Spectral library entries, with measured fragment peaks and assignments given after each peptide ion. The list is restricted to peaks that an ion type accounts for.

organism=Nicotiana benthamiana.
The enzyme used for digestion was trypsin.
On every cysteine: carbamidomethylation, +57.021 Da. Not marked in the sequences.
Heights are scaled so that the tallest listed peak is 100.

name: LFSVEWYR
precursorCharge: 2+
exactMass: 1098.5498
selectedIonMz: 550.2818
ions:
  - [233.162, 3, "a2"]
  - [261.156, 2, "b2"]
  - [330.180, 4, "b3-H2O"]
  - [484.731, 3, "y7-H2O^2"]
  - [524.260, 15, "y3"]
  - [541.275, 6, "prec-H2O^2"]
  - [653.305, 48, "y4"]
  - [752.375, 8, "y5"]
  - [839.402, 100, "y6"]
  - [986.467, 15, "y7"]
  - [987.477, 16, "y7 M+1"]
Confidence in the match: almost certain, 98%